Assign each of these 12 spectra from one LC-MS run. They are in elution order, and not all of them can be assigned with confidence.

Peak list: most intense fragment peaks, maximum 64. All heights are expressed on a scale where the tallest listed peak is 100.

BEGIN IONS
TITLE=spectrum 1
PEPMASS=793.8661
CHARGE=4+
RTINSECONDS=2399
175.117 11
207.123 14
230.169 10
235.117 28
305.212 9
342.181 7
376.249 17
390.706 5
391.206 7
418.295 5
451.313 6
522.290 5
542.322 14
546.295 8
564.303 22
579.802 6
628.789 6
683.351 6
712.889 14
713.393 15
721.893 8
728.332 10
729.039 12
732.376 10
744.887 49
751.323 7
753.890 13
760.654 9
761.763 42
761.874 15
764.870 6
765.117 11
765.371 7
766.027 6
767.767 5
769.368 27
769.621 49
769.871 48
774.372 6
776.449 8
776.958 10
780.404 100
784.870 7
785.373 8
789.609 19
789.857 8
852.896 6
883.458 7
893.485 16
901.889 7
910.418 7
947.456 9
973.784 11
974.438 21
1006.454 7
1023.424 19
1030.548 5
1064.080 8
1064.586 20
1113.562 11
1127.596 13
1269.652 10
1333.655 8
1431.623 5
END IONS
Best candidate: (tmtpro)-LS(ph)PERSSDSESNENEPHLPHGVSQR (likely, 75%); (tmtpro)-LSPERS(ph)SDSESNENEPHLPHGVSQR (unlikely, 5%); (tmtpro)-LSPERSS(ph)DSESNENEPHLPHGVSQR (unlikely, 5%)
Precursor neutral mass: 3171.435 Da
Peak labels (top candidate): 175.117 (y1); 305.212 (tag ion); 342.181 (y6(2+)); 390.706 (y7(2+)); 391.206 (internal-PHGV); 418.295 (b1); 522.290 (b7-98(2+)); 546.295 (y5); 564.303 (y10(2+)); 579.802 (b8-98(2+)); 628.789 (b8(2+)); 683.351 (y6); 760.654 (b17(3+)); 769.368 (prec-98(4+)); 769.621 (prec-98(4+)+i); 769.871 (prec-98(4+)+2i); 780.404 (y7); 789.609 (prec-17(4+)); 789.857 (prec-17(4+)+i); 852.896 (b13-98(2+)); 893.485 (y8); 901.889 (b13(2+)); 974.438 (b15-98(2+)); 1023.424 (b15(2+)); 1030.548 (y9); 1127.596 (y10)

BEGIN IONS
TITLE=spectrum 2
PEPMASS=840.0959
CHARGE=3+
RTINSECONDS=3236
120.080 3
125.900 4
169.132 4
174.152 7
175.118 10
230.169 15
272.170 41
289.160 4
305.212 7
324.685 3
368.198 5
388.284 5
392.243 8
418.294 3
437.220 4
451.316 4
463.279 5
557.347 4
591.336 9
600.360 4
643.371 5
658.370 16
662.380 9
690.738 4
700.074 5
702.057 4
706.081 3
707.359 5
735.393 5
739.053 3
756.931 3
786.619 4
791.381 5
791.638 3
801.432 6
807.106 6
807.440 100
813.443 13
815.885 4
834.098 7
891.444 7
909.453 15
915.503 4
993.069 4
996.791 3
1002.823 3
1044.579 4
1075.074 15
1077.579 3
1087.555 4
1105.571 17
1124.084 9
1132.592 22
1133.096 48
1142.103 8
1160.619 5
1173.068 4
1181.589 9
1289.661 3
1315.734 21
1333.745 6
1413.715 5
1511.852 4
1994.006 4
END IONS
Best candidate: (tmtpro)-SAQGSSSPVPSMVQK(tmtpro)S(ph)PR (confident, 98%)
Precursor neutral mass: 2517.266 Da
Peak labels: 175.118 (y1); 272.170 (y2); 305.212 (tag ion); 392.243 (b1); 463.279 (b2); 591.336 (b3); 658.370 (y9-98(2+)); 707.359 (y9(2+)); 735.393 (b5); 807.440 (prec-98(3+)); 834.098 (prec-18(3+)); 891.444 (b7-18); 909.453 (b7); 915.503 (y15-98(2+)); 1075.074 (b16-98(2+)); 1077.579 (a9); 1087.555 (b9-18); 1105.571 (b9); 1289.661 (b11); 1315.734 (y9-98); 1413.715 (y9); 1511.852 (y11-98)

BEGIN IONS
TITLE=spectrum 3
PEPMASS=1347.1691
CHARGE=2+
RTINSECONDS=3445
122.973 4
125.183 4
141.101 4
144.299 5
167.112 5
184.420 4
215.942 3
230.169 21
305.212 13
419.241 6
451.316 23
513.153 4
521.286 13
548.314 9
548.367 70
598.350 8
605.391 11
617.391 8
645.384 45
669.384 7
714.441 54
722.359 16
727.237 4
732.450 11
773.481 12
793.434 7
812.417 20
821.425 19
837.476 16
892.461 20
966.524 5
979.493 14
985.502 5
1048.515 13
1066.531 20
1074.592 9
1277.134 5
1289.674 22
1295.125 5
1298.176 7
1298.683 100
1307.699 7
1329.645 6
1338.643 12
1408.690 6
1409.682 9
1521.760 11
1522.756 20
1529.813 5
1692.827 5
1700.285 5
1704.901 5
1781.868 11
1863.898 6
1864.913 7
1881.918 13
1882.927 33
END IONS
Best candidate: (tmtpro)-TDNSVASSPSSAISTATPS(ph)PK(tmtpro) (confident, 99%)
Precursor neutral mass: 2692.324 Da
Peak labels: 305.212 (tag ion); 451.316 (y1); 521.286 (b2); 548.367 (y2); 617.391 (y3-98); 714.441 (y4-98); 722.359 (b4); 793.434 (a5); 812.417 (y4); 821.425 (b5); 892.461 (b6); 979.493 (b7); 1048.515 (b8-18); 1066.531 (b8); 1074.592 (y8-98); 1298.176 (prec-98(2+)); 1338.643 (prec-17(2+)); 1521.760 (b13); 1522.756 (b13+i); 1863.898 (b17-18); 1864.913 (b17-18+i); 1881.918 (b17)

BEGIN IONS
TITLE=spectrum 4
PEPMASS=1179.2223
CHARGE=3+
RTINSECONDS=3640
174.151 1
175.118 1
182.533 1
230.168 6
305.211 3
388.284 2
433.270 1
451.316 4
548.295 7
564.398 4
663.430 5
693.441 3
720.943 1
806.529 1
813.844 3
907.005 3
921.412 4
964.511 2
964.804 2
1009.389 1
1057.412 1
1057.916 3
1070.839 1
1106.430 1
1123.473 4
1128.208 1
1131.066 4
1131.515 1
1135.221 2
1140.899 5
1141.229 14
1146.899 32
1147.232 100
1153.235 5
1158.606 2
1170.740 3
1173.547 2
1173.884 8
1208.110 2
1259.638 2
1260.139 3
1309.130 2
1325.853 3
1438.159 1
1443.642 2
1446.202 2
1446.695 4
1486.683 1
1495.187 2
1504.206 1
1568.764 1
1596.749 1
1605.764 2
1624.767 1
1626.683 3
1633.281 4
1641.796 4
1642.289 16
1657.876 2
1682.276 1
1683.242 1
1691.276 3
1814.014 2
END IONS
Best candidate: (tmtpro)-QNGSNDSDRYS(ph)DNEEDSK(tmtpro)IELK(tmtpro) (likely, 70%); (tmtpro)-QNGSNDS(ph)DRYSDNEEDSK(tmtpro)IELK(tmtpro) (unlikely, 20%); something else (unlikely, 10%)
Precursor neutral mass: 3534.645 Da
Peak labels (top candidate): 305.211 (tag ion); 433.270 (b1); 451.316 (y1); 564.398 (y2); 663.430 (y6(2+)); 693.441 (y3); 720.943 (y7(2+)); 806.529 (y4); 907.005 (y10(2+)); 964.511 (y11(2+)); 1158.606 (y14-98(2+)); 1173.547 (prec-17(3+)); 1259.638 (y16-98(2+)); 1260.139 (y16-98(2+)+i); 1325.853 (y6); 1446.202 (y20-98(2+)); 1446.695 (y20-98(2+)+i); 1486.683 (y20-17(2+)); 1495.187 (y20(2+))

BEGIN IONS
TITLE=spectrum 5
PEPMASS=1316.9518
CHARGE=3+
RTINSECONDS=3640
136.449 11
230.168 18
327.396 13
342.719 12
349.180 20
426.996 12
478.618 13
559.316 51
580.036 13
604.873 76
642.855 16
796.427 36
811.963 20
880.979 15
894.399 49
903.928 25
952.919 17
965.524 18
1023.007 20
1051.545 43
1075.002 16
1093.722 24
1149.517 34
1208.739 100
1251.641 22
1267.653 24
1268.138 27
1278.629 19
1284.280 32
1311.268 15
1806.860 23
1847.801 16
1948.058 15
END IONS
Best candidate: (tmtpro)-K(tmtpro)ASVVDPSTESS(ph)PAPQEGSEQPASPAS(ph)PLSSR (likely, 65%); (tmtpro)-K(tmtpro)ASVVDPSTES(ph)SPAPQEGSEQPASPAS(ph)PLSSR (unlikely, 15%); (tmtpro)-K(tmtpro)ASVVDPS(ph)TESSPAPQEGSEQPASPAS(ph)PLSSR (unlikely, 5%); something else (unlikely, 15%)
Precursor neutral mass: 3947.834 Da
Peak labels (top candidate): 349.180 (y3); 559.316 (y5); 604.873 (b6(2+)); 796.427 (y8-98); 811.963 (b10(2+)); 894.399 (y8); 903.928 (y18-98(2+)); 952.919 (y18(2+)); 1023.007 (b14(2+)); 1051.545 (y11-98); 1093.722 (b5); 1149.517 (y11); 1208.739 (b6); 1284.280 (prec-98(3+)); 1311.268 (prec-17(3+)); 1806.860 (y18-98)

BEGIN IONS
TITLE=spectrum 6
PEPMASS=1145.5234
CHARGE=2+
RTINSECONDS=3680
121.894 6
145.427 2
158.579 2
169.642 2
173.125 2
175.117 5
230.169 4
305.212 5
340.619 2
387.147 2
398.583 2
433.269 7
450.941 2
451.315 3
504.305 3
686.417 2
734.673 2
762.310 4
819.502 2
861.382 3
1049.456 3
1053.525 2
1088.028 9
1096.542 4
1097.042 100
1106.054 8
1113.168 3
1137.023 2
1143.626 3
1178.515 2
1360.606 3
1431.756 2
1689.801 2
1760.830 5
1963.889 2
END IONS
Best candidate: (tmtpro)-QASQLS(ph)LESTVGPC(cam)GERS (likely, 70%); (tmtpro)-QAS(ph)QLSLESTVGPC(cam)GERS (unlikely, 20%)
Precursor neutral mass: 2289.032 Da
Peak labels (top candidate): 305.212 (tag ion); 433.269 (b1); 504.305 (b2); 762.310 (y7); 861.382 (y8); 1049.456 (y10); 1096.542 (prec-98(2+)); 1137.023 (prec-17(2+)); 1143.626 (b8-98); 1360.606 (y13-98)

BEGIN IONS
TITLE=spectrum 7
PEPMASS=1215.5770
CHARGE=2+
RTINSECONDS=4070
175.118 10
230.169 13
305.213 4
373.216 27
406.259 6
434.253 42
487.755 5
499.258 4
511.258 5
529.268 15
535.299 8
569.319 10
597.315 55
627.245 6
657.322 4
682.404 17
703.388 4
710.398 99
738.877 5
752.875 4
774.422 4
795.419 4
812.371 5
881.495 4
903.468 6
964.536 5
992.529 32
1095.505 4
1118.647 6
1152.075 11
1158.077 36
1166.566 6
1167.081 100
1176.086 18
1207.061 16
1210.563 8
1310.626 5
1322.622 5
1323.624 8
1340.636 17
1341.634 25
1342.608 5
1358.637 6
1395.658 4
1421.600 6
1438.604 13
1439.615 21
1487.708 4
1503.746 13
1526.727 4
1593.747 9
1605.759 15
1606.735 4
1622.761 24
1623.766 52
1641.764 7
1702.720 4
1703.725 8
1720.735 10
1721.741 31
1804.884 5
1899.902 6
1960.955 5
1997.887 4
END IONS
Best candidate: (tmtpro)-EYIPGQPPLSQSSDSS(ph)PTR (likely, 70%); (tmtpro)-EYIPGQPPLSQSSDS(ph)SPTR (unlikely, 15%)
Precursor neutral mass: 2429.139 Da
Peak labels (top candidate): 175.118 (y1); 305.213 (tag ion); 373.216 (y3); 406.259 (a1); 434.253 (b1); 529.268 (y5-98); 569.319 (a2); 597.315 (b2); 627.245 (y5); 682.404 (a3); 710.398 (b3); 964.536 (a6); 992.529 (b6); 1207.061 (prec-17(2+)); 1340.636 (y13-98); 1341.634 (y13-98+i); 1438.604 (y13); 1439.615 (y13+i); 1622.761 (y16-98); 1702.720 (y16-18); 1703.725 (y16-17); 1720.735 (y16)

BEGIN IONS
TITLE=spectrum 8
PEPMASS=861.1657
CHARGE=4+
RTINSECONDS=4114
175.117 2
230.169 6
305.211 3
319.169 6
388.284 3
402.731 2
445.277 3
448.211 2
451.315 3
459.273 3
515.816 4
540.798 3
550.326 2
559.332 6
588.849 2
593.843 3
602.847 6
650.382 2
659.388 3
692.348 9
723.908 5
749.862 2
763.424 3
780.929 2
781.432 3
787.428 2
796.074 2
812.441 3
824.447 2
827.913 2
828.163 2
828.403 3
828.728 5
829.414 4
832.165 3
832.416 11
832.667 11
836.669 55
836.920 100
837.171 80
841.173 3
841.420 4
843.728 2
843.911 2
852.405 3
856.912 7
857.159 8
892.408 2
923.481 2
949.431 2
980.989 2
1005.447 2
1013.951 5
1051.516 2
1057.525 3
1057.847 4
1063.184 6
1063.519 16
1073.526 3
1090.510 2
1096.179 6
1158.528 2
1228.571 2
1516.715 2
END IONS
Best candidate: (tmtpro)-RASQGLLSSIENSES(ph)DSSEAK(tmtpro)EEGSR (probable, 90%); (tmtpro)-RASQGLLSSIENS(ph)ESDSSEAK(tmtpro)EEGSR (unlikely, 5%)
Precursor neutral mass: 3440.634 Da
Peak labels (top candidate): 175.117 (y1); 305.211 (tag ion); 319.169 (y3); 402.731 (b5(2+)); 448.211 (y4); 459.273 (b6(2+)); 515.816 (b7(2+)); 540.798 (y7(2+)); 550.326 (b8-18(2+)); 559.332 (b8(2+)); 593.843 (b9-18(2+)); 602.847 (b9(2+)); 650.382 (b10-18(2+)); 659.388 (b10(2+)); 692.348 (y10(2+)); 723.908 (b11(2+)); 749.862 (y11(2+)); 780.929 (b12(2+)); 781.432 (b12(2+)+i); 787.428 (b5-17); 824.447 (b13(2+)); 836.669 (prec-98(4+)); 836.920 (prec-98(4+)+i); 837.171 (prec-98(4+)+2i); 856.912 (prec-17(4+)); 857.159 (prec-17(4+)+i); 892.408 (y14-98(2+)); 923.481 (b15-98(2+)); 949.431 (y15-98(2+)); 980.989 (b16-98(2+)); 1013.951 (y16-98(2+))

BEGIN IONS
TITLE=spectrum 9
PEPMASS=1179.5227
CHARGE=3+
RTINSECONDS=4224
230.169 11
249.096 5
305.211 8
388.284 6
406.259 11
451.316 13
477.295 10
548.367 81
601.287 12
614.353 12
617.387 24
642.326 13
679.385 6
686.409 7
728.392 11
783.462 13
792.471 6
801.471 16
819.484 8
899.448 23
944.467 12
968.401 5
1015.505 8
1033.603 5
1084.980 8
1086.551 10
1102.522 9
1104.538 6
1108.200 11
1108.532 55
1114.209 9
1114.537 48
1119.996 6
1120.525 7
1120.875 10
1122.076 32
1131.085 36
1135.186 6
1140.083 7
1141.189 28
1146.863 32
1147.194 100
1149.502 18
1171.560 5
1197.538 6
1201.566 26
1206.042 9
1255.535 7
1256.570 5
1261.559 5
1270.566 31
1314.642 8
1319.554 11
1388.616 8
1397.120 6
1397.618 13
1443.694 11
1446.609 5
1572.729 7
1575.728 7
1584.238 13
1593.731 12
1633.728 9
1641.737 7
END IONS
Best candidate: (tmtpro)-TAHNSEAADLEES(ph)FNEHELEPSS(ph)PK(tmtpro) (confident, 98%)
Precursor neutral mass: 3535.546 Da
Peak labels: 305.211 (tag ion); 406.259 (b1); 451.316 (y1); 477.295 (b2); 548.367 (y2); 601.287 (b9(2+)); 614.353 (b3); 617.387 (y3-98); 728.392 (b4); 801.471 (y5-98); 899.448 (y5); 944.467 (b6); 1015.505 (b7); 1084.980 (b17-98(2+)); 1146.863 (prec-98(3+)); 1147.194 (prec-98(3+)+i); 1149.502 (b18-98(2+)); 1201.566 (b9); 1206.042 (b19-98(2+)); 1270.566 (b20-98(2+)); 1314.642 (b10); 1319.554 (b20(2+)); 1443.694 (b11); 1572.729 (b12); 1633.728 (y11-17)

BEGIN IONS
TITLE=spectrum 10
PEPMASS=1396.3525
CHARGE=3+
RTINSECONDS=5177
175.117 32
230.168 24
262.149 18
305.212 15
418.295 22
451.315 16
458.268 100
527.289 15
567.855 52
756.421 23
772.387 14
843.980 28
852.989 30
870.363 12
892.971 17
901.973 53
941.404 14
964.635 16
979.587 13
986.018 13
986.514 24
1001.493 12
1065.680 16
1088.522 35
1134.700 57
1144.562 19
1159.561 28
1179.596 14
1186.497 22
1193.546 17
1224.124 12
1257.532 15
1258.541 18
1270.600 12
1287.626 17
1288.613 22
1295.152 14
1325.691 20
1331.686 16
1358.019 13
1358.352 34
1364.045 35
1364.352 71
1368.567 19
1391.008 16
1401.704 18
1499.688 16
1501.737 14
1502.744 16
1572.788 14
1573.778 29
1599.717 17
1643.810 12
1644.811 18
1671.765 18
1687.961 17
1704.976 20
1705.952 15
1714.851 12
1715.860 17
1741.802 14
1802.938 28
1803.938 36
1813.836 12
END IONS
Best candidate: (tmtpro)-INK(tmtpro)TS(ph)PVTASDPAGPSYAAATLQASSAASSAS(ph)PVSR (probable, 95%)
Precursor neutral mass: 4186.036 Da
Peak labels: 175.117 (y1); 262.149 (y2); 305.212 (tag ion); 418.295 (b1); 458.268 (y4); 527.289 (y5-98); 567.855 (b5-98(2+)); 756.421 (b8-18(2+)); 772.387 (y8-98); 852.989 (b11-98(2+)); 870.363 (y8); 892.971 (b11-18(2+)); 901.973 (b11(2+)); 941.404 (y9); 964.635 (b3); 986.018 (b13(2+)); 986.514 (b13(2+)+i); 1001.493 (y11-98); 1065.680 (b4); 1088.522 (y12-98); 1134.700 (b5-98); 1159.561 (y13-98); 1179.596 (b17-17(2+)); 1186.497 (y12); 1257.532 (y13); 1258.541 (y13+i); 1287.626 (y14-98); 1368.567 (y14-17); 1501.737 (y16-98); 1502.744 (y16-98+i); 1572.788 (y17-98); 1599.717 (y16); 1643.810 (y18-98); 1644.811 (y18-98+i); 1704.976 (b11-98); 1714.851 (y19-98); 1715.860 (y19-98+i); 1741.802 (y18); 1802.938 (b11); 1803.938 (b11+i)

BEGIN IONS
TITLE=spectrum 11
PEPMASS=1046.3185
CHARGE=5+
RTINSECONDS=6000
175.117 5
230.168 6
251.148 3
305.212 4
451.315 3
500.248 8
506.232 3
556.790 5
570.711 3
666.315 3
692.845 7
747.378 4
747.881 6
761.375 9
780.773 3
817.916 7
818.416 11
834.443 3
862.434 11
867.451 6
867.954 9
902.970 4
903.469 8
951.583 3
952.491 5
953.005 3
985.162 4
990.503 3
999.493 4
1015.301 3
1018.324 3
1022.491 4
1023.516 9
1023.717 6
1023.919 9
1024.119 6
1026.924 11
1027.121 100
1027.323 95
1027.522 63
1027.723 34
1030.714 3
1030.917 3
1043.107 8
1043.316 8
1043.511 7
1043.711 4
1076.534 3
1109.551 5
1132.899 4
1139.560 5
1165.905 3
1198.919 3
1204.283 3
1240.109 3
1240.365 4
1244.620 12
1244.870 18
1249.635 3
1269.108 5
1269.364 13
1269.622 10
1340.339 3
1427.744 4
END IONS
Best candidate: (tmtpro)-C(cam)GSGPVHISGQHLVAVEEDAES(ph)EDEEEEDVK(tmtpro)LLSISGK(tmtpro)R (likely, 75%); (tmtpro)-C(cam)GSGPVHISGQHLVAVEEDAESEDEEEEDVK(tmtpro)LLSIS(ph)GK(tmtpro)R (unlikely, 5%); (tmtpro)-C(cam)GSGPVHISGQHLVAVEEDAESEDEEEEDVK(tmtpro)LLS(ph)ISGK(tmtpro)R (unlikely, 5%)
Precursor neutral mass: 5226.556 Da
Peak labels (top candidate): 175.117 (y1); 305.212 (tag ion); 500.248 (b7(2+)); 556.790 (b8(2+)); 666.315 (b4); 692.845 (b11(2+)); 761.375 (b12(2+)); 780.773 (y15(3+)); 817.916 (b13(2+)); 818.416 (b13(2+)+i); 834.443 (a6); 862.434 (b6); 867.451 (b14(2+)); 867.954 (b14(2+)+i); 902.970 (b15(2+)); 951.583 (y6); 999.493 (b7)

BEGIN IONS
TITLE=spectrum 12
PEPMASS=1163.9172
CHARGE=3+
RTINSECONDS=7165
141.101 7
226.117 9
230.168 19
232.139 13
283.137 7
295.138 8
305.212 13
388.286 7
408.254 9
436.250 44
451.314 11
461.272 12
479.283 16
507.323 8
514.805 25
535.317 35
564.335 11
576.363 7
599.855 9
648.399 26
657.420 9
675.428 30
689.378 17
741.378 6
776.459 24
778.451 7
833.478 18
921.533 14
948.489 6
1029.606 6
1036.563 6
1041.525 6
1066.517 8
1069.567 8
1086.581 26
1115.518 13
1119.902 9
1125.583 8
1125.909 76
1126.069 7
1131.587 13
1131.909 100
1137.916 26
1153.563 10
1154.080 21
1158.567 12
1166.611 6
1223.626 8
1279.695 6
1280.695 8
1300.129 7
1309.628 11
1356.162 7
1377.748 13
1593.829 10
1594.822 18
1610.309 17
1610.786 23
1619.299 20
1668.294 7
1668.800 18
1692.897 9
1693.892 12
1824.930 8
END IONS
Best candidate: (tmtpro)-MVIQGPSS(ph)PQGEAMVTDVLEDQK(tmtpro)EGR (likely, 75%); (tmtpro)-MVIQGPS(ph)SPQGEAMVTDVLEDQK(tmtpro)EGR (unlikely, 15%)
Precursor neutral mass: 3488.730 Da
Peak labels (top candidate): 232.139 (y2); 283.137 (internal-QGP); 305.212 (tag ion); 408.254 (a1); 436.250 (b1); 461.272 (y5(2+)); 507.323 (a2); 535.317 (b2); 648.399 (b3); 689.378 (y9(2+)); 776.459 (b4); 833.478 (b5); 921.533 (y5); 1036.563 (y6); 1086.581 (b8-98); 1153.563 (y18(2+)); 1377.748 (y9); 1593.829 (y11); 1594.822 (y11+i); 1692.897 (y12); 1693.892 (y12+i)

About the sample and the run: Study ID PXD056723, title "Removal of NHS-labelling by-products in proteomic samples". The study's record names Homo sapiens and Bos taurus. Experimental condition: strain: Expi293; material: cell line tryptic peptides; treatment: pooled quench conditions; extract: phosphopeptide enriched (Zr IMAC); pooled channels: Tris, hydroxylamine, methylamine quench. Digestion protease: trypsin. Which instrument and fragmentation? Orbitrap Ascend and HCD.